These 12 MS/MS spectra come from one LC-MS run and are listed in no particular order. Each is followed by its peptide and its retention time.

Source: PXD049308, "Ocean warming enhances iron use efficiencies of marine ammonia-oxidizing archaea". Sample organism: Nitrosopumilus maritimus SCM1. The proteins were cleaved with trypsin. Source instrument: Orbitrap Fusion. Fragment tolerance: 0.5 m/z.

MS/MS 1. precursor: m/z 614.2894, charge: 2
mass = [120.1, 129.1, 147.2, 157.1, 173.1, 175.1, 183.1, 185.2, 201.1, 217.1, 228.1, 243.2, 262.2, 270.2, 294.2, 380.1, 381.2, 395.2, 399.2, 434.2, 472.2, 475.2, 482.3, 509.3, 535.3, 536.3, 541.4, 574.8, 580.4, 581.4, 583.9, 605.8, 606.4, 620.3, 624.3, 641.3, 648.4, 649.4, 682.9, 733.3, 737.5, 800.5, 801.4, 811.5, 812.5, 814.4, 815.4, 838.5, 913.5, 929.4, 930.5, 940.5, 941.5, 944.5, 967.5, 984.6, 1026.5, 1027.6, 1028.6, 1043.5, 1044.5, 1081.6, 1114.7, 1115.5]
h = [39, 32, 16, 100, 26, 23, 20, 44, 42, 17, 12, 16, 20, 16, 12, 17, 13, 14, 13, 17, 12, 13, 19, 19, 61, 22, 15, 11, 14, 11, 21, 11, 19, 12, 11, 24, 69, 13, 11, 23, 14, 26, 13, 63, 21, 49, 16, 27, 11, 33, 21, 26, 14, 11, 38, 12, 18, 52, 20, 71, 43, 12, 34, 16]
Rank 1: ALNDSNMSTFK 0.99
Annotated peaks: 120.1 = immonium F, 129.1 = y1-H2O, 147.2 = y1, 157.1 = a2, 185.2 = b2, 294.2 = y2, 395.2 = y3, 482.3 = y4, 814.4 = y7, 929.4 = y8, 930.5 = y8 13C, 1026.5 = y9-NH3, 1043.5 = y9, 1044.5 = y9 13C, 1081.6 = b10
tR = 14.9 min

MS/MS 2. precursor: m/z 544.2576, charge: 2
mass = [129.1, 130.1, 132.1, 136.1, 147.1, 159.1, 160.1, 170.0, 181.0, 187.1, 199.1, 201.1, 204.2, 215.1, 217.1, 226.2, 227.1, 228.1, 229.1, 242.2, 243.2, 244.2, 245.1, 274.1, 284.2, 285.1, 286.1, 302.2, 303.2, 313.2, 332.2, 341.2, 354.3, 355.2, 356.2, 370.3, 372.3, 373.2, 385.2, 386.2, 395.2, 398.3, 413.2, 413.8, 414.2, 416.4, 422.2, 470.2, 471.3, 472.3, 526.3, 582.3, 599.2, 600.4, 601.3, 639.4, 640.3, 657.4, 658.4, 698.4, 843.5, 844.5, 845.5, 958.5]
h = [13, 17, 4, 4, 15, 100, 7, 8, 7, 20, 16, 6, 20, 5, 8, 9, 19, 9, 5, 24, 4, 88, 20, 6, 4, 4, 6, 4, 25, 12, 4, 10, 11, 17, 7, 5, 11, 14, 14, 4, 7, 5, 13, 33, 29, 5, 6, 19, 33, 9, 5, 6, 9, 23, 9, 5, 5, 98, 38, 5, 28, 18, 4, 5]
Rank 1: EDWGEVQPK 0.99
Annotated peaks: 129.1 = y1-H2O, 130.1 = y1-NH3, 147.1 = y1, 159.1 = immonium W, 217.1 = a2, 226.2 = y2-H2O, 227.1 = b2-H2O, 244.2 = y2, 245.1 = b2, 354.3 = y3-H2O, 355.2 = y3-NH3, 372.3 = y3, 413.2 = b3-H2O, 422.2 = y7++, 470.2 = b4-H2O, 471.3 = y4, 472.3 = y4 13C, 582.3 = y5-H2O, 599.2 = b5-H2O, 600.4 = y5, 601.3 = y5 13C, 639.4 = y6-H2O, 640.3 = y6-NH3, 657.4 = y6, 658.4 = y6 13C, 698.4 = b6-H2O, 843.5 = y7, 844.5 = y7 13C, 958.5 = y8
tR = 12.7 min

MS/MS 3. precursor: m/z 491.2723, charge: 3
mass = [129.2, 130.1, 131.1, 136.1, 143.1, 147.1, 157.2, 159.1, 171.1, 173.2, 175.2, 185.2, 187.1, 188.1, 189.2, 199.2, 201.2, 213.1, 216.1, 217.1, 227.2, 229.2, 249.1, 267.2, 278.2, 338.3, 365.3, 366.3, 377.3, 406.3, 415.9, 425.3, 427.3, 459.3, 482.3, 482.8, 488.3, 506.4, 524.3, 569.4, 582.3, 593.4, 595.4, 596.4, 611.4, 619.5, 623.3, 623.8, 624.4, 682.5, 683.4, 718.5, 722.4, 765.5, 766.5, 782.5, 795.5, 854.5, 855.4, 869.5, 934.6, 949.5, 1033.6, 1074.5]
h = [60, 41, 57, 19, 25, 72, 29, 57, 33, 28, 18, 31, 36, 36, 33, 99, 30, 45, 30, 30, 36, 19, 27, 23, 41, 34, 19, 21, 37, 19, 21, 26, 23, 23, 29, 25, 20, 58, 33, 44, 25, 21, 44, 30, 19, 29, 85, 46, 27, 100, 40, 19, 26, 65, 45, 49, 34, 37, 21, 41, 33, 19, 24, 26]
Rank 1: ILPDVDTDQSIKK 0.99
Annotated peaks: 129.2 = y1-H2O, 147.1 = y1, 199.2 = a2, 227.2 = b2, 415.9 = y11+++, 623.3 = y11++, 718.5 = y6, 869.5 = b8, 934.6 = y8, 1033.6 = y9
tR = 13.8 min

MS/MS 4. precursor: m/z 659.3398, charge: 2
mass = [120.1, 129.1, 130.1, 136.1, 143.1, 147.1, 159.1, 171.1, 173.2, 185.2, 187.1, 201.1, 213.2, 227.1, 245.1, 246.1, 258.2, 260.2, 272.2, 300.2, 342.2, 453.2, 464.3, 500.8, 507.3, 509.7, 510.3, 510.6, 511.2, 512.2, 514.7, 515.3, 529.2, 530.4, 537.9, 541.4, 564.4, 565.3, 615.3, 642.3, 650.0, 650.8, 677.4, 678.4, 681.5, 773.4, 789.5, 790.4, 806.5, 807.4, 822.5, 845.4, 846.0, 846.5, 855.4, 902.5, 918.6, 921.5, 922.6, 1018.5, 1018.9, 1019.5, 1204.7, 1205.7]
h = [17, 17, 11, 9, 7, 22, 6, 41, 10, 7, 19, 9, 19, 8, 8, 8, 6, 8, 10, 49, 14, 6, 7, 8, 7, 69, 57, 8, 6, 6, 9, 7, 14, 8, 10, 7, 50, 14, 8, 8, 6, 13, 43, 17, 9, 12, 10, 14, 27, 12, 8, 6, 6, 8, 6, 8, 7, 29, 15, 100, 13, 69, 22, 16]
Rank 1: LGEPDEIGNFVK 0.99
Annotated peaks: 120.1 = immonium F, 129.1 = y1-H2O, 143.1 = a2, 147.1 = y1, 171.1 = b2, 246.1 = y2, 272.2 = a3, 300.2 = b3, 500.8 = y9-H2O++, 507.3 = y4, 509.7 = y9++, 512.2 = b5, 564.4 = y5, 565.3 = y5 13C, 677.4 = y6, 678.4 = y6 13C, 789.5 = y7-NH3, 806.5 = y7, 807.4 = y7 13C, 921.5 = y8, 922.6 = y8 13C, 1018.5 = y9, 1204.7 = y11, 1205.7 = y11 13C
tR = 27.6 min

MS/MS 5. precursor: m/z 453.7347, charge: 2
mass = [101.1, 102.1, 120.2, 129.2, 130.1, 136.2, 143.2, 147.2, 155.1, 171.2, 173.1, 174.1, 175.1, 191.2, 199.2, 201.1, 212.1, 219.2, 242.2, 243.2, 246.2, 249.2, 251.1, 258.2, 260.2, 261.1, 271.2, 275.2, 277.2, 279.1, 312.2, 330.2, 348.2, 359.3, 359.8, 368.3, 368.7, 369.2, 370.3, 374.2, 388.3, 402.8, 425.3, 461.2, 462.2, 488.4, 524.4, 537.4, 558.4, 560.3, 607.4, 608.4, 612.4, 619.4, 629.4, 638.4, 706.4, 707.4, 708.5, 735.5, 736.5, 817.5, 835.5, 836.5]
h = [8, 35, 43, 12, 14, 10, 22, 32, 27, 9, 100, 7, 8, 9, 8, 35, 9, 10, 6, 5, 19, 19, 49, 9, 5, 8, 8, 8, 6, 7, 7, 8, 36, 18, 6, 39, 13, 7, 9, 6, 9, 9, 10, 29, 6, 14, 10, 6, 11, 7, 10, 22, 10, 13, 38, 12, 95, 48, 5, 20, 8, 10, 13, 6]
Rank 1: AESMELVK 0.99
Annotated peaks: 129.2 = y1-H2O, 130.1 = y1-NH3, 147.2 = y1, 173.1 = a2, 201.1 = b2, 246.2 = y2, 260.2 = a3, 271.2 = b3-NH3, 359.3 = y3, 488.4 = y4, 619.4 = y5, 706.4 = y6, 707.4 = y6 13C, 817.5 = y7-H2O, 835.5 = y7, 836.5 = y7 13C
tR = 12.1 min

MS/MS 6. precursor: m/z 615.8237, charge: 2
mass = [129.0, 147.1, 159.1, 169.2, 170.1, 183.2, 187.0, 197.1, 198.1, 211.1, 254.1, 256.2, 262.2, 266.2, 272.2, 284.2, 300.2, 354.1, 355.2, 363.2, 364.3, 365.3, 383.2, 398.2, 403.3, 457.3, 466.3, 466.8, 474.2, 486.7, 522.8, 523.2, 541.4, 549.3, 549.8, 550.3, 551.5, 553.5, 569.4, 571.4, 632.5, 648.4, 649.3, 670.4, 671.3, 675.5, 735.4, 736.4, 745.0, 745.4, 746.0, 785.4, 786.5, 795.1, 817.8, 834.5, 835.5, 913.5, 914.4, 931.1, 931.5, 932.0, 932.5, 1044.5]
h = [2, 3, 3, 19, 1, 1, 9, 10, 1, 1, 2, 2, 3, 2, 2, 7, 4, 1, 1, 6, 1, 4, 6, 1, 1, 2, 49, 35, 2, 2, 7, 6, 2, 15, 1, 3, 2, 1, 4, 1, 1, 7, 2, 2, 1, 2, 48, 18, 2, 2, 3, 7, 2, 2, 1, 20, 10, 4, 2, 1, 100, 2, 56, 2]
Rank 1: ADIPVSVWTDK 0.99
Annotated peaks: 147.1 = y1, 169.2 = b2-H2O, 187.0 = b2, 262.2 = y2, 300.2 = b3, 363.2 = y3, 364.3 = y3 13C, 466.3 = y8++, 522.8 = y9++, 549.3 = y4, 648.4 = y5, 649.3 = y5 13C, 735.4 = y6, 736.4 = y6 13C, 834.5 = y7, 835.5 = y7 13C, 913.5 = y8-H2O, 914.4 = y8-H2O 13C, 931.5 = y8, 1044.5 = y9
tR = 27.6 min

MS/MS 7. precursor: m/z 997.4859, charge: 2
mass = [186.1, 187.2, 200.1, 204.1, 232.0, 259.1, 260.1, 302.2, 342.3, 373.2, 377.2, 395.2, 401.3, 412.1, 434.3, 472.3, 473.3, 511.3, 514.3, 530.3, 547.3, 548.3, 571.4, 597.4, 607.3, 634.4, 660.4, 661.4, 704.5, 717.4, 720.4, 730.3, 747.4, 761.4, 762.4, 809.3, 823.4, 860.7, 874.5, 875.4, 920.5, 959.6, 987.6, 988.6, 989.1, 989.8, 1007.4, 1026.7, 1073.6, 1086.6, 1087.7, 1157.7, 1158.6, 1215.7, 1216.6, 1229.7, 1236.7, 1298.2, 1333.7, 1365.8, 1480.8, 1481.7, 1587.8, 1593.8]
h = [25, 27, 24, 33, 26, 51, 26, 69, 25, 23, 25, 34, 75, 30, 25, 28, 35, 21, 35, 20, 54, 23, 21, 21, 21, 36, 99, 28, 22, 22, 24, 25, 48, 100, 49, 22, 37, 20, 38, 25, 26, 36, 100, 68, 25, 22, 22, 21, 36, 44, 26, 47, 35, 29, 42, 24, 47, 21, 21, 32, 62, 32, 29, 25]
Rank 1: GEDVIDEYNVLLDEDKK 0.99
Annotated peaks: 187.2 = b2, 302.2 = b3, 373.2 = a4, 401.3 = b4, 514.3 = b5, 634.4 = y5, 730.3 = a7, 747.4 = y6, 959.6 = y8, 1073.6 = y9, 1229.7 = b11-H2O, 1236.7 = y10, 1365.8 = y11, 1480.8 = y12, 1481.7 = y12 13C, 1587.8 = b14-NH3, 1593.8 = y13
tR = 35.1 min

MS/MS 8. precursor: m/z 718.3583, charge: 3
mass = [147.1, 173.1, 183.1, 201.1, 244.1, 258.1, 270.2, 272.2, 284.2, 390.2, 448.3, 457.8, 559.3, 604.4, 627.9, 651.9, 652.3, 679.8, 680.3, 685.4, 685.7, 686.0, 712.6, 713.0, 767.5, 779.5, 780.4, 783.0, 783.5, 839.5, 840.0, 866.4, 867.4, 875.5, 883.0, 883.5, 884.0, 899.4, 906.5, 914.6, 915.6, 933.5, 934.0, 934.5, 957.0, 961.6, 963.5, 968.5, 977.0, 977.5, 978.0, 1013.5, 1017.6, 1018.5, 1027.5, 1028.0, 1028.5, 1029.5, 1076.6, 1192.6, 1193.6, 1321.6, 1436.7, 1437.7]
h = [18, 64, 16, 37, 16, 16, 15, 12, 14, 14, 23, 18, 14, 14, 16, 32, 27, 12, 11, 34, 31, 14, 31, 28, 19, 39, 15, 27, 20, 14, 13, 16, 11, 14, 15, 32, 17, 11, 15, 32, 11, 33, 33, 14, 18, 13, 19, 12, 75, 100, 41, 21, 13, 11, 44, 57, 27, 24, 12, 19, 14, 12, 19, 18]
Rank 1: VTSTSIKDEYDFYRPFGK 0.99
Annotated peaks: 147.1 = y1, 173.1 = a2, 183.1 = b2-H2O, 201.1 = b2, 270.2 = b3-H2O, 448.3 = y4, 457.8 = y7++, 604.4 = y5, 651.9 = y16+++, 685.7 = y17+++, 712.6 = precursor-H2O+++, 767.5 = y6, 783.0 = y12++, 839.5 = y13++, 883.0 = y14++, 914.6 = y7, 915.6 = y7 13C, 933.5 = y15++, 961.6 = b9, 977.0 = y16++, 1027.5 = y17++, 1029.5 = y8, 1192.6 = y9, 1193.6 = y9 13C, 1321.6 = y10, 1436.7 = y11, 1437.7 = y11 13C
tR = 29.4 min

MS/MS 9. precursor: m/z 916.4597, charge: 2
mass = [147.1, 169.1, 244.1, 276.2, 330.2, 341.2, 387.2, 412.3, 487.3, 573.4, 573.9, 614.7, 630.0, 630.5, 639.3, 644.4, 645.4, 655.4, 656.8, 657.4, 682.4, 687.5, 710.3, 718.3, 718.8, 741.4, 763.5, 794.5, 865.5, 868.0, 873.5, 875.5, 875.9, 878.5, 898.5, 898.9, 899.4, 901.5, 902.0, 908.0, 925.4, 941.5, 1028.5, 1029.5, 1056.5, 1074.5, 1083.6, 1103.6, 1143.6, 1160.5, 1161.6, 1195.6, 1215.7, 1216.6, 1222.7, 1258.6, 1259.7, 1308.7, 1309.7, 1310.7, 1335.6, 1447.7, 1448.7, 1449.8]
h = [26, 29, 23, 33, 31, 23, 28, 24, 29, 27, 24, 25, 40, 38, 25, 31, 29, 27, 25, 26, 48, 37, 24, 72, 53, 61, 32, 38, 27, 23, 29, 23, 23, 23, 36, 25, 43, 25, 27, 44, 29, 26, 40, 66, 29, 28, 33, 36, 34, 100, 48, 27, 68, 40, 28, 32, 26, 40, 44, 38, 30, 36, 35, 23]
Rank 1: IMTLNVGPQHPGSGHMR 0.99
Annotated peaks: 573.4 = b5, 630.5 = y12++, 644.4 = y6, 655.4 = b6-NH3, 687.5 = y13++, 741.4 = y7, 794.5 = y15++, 878.5 = y8, 1074.5 = b10-NH3, 1103.6 = y10, 1160.5 = y11, 1161.6 = y11 13C
tR = 15.7 min

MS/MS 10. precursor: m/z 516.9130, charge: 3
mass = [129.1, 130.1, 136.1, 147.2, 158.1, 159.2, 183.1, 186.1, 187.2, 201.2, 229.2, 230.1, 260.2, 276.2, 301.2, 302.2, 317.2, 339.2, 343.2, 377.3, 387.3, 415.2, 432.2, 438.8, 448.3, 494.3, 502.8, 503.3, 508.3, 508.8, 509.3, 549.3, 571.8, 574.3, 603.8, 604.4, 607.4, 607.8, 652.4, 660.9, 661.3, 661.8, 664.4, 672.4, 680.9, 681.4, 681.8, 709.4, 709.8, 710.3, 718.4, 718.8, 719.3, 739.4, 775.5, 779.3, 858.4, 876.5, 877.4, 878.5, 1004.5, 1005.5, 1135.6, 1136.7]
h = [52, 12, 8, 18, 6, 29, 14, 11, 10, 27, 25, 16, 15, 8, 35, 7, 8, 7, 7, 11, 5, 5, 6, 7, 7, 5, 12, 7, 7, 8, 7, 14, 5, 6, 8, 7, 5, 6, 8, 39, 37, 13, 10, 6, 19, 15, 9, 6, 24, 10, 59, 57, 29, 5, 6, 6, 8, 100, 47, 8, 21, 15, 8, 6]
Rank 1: IDNAMKPDDTATEK 0.99
Annotated peaks: 129.1 = y1-H2O, 147.2 = y1, 201.2 = a2, 229.2 = b2, 276.2 = y2, 343.2 = b3, 377.3 = y3, 438.8 = y8++, 448.3 = y4, 502.8 = y9++, 549.3 = y5, 603.8 = y11++, 660.9 = y12++, 664.4 = y6, 709.4 = y13-H2O++, 718.4 = y13++, 779.3 = y7, 858.4 = y8-H2O, 876.5 = y8, 877.4 = y8 13C, 1004.5 = y9, 1005.5 = y9 13C, 1135.6 = y10, 1136.7 = y10 13C
tR = 5.6 min

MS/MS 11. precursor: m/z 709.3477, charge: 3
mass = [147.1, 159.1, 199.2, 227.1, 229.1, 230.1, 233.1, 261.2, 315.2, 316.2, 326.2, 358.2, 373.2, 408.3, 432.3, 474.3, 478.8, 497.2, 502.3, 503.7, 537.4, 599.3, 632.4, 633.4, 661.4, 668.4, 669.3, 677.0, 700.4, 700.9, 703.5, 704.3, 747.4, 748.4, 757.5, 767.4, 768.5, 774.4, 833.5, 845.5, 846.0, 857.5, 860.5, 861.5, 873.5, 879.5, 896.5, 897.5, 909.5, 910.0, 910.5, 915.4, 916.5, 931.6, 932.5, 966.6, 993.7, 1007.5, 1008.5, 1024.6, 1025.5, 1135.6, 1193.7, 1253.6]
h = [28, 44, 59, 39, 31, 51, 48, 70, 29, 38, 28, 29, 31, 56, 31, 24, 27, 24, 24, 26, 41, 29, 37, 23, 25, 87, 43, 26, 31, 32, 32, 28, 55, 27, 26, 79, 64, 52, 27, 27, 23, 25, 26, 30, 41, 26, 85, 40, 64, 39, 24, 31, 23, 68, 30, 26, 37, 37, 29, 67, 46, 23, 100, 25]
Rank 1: IFQNEAAVTQQEVMEFNK 0.99
Annotated peaks: 147.1 = y1, 233.1 = a2, 261.2 = y2 or b2, 408.3 = y3, 478.8 = b9-H2O++, 537.4 = y4, 632.4 = b5, 668.4 = y5, 669.3 = y5 13C, 677.0 = y11++, 757.5 = b7-NH3, 767.4 = y6, 774.4 = b7, 845.5 = a8, 873.5 = b8, 879.5 = y7-NH3, 896.5 = y7, 897.5 = y7 13C, 1024.6 = y8, 1025.5 = y8 13C, 1253.6 = y10
tR = 32.5 min

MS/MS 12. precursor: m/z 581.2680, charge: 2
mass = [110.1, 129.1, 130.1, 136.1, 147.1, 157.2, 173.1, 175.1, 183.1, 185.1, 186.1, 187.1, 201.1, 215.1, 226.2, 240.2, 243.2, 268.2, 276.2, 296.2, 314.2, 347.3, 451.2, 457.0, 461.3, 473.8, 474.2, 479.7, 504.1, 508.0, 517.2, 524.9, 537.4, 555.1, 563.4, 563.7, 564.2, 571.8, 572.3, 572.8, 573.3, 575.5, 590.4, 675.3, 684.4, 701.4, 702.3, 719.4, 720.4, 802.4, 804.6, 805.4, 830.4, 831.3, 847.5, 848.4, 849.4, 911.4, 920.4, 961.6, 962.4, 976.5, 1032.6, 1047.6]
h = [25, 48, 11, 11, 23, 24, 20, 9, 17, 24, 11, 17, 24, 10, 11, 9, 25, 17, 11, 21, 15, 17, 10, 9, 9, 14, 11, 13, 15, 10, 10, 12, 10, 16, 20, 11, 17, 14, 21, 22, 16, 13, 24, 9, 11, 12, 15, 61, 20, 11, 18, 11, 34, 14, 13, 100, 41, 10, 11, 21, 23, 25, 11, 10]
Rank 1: EAIEEENAEK 0.99
Annotated peaks: 129.1 = y1-H2O, 147.1 = y1, 173.1 = a2, 183.1 = b2-H2O, 201.1 = b2, 276.2 = y2, 296.2 = b3-H2O, 314.2 = b3, 347.3 = y3, 461.3 = y4, 590.4 = y5, 701.4 = b6, 702.3 = y6-NH3, 719.4 = y6, 720.4 = y6 13C, 848.4 = y7, 849.4 = y7 13C, 961.6 = y8, 1032.6 = y9
tR = 5.2 min